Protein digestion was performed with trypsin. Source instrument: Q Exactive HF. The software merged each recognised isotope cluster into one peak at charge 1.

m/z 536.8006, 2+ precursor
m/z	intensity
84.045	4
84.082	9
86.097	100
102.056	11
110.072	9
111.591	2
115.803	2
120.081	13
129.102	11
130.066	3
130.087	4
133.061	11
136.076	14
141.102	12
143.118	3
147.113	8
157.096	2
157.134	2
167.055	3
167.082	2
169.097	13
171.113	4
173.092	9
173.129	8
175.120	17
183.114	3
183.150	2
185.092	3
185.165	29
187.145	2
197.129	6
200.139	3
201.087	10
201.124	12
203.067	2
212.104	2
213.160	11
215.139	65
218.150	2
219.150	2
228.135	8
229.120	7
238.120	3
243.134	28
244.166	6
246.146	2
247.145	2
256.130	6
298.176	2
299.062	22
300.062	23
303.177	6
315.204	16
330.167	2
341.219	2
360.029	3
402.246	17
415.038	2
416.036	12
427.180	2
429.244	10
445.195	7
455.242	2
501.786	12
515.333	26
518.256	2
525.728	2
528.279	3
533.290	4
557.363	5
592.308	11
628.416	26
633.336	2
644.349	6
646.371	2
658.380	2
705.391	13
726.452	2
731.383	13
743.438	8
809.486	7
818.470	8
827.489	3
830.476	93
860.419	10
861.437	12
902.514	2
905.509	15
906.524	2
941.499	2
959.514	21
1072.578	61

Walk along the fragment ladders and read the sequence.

The neutral mass is 1071.587 Da for the 2+ precursor at m/z 536.8006.

Series: y; read from: C-terminus; start: water plus a proton (19.018):
y1 175.120: +156.102 = R
y2 303.177: +128.057 = Q
y3 402.246: +99.069 = V
y4 515.333: +113.087 = L/I
y5 628.416: +113.083 = L/I
y6 743.438: +115.022 = D
y7 830.476: +87.038 = S
y8 959.514: +129.038 = E
What remains between the final y ion and the whole peptide (MH+)? 113.08 = L/I

Reading the b ions from the N-terminus, with a proton (1.007) as the start:
b2 243.134: +242.127 = a gap that fits E + L/I, or K + N (order open)
b3 330.167: +87.033 = S
b4 445.195: +115.028 = D

The spectrum matches LESDILVQR, whose calculated mass is 1071.592 Da. The steps do not tell L from I, so the letters chosen there are not shown by the ladders.

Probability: 90%
Explained peaks: 84.05: Imm-E-18, 86.10: Imm-L/I, 102.06: Imm-E, 175.12: y1, 185.17: LV-28 internal, 200.14: VQ-28 internal, 201.12: DI-28 internal, 203.07: SD internal, 213.16: LV internal, 215.14: a2, 228.14: VQ internal, 229.12: DI internal, 243.13: b2, 303.18: y2, 330.17: b3, 341.22: LVQ internal, 402.25: y3, 427.18: b4-18, 445.20: b4, 515.33: y4, 628.42: y5, 743.44: y6, 830.48: y7, 941.50: y8-18, 959.51: y8